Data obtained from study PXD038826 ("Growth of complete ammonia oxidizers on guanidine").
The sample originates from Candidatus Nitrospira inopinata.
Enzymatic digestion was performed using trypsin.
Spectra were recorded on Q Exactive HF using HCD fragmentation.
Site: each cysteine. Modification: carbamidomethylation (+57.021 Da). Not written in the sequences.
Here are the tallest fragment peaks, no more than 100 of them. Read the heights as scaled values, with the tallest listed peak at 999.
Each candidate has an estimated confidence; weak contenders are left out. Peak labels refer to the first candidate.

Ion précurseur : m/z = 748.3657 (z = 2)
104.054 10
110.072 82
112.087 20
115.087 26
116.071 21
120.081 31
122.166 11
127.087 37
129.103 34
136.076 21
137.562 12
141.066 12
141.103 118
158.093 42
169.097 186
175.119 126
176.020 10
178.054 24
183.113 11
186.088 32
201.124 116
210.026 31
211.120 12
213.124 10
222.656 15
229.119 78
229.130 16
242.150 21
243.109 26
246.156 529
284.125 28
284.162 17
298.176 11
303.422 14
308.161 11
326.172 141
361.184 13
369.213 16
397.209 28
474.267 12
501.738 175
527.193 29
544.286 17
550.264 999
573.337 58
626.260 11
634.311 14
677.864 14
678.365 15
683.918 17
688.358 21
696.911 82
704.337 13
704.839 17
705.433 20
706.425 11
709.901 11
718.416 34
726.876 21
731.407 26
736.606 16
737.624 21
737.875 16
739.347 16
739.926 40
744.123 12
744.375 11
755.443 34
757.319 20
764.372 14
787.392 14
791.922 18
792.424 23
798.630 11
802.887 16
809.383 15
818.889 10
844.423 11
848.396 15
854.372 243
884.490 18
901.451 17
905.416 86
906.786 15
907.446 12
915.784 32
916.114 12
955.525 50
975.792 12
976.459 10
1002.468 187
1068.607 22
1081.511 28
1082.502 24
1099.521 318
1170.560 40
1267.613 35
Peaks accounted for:
mz,ion
175.12,y1+ +R
246.16,y2+ +A
361.18,y3+ +D
474.27,y4+ +I
573.34,y5+ +V
688.36,y6+ +D
848.40,y7+ +C
905.42,y8+ +G
1002.47,y9+ +P
501.74,y9++
1099.52,y10+ +P
550.26,y10++
1170.56,y11+ +A
1267.61,y12+ +P
634.31,y12++
229.12,b2+ +DL
326.17,b3+ +P
397.21,b4+ +A
158.09,y1-NH3+
229.13,y2-NH3+
1081.51,y10-H2O+
1082.50,y10-NH3+
308.16,b3-H2O+
201.12,a2+
298.18,a3+
369.21,a4+
141.10,internal-PA-CO
169.10,internal-PA
527.19,internal-PPGCD
626.26,internal-PPGCDV
112.09,imm R-NH3
Proposed peptide: DLPAPPGCDVIDAR
Match probability: 99%
Mods: only the fixed ones; Chemical formula: C63H102N18O22S; Theoretical neutral mass: 1494.7137 Da; Mass error: +2.1 ppm; Intensity explained: 69%; Cleavages seen: 12 of 13; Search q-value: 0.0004; From protein: Dihydroorotase (pyrC, A0A0S4KVN3); Organism: Candidatus Nitrospira; Observed mass: 1494.717 Da; Residues the ladder does not order: D1-L2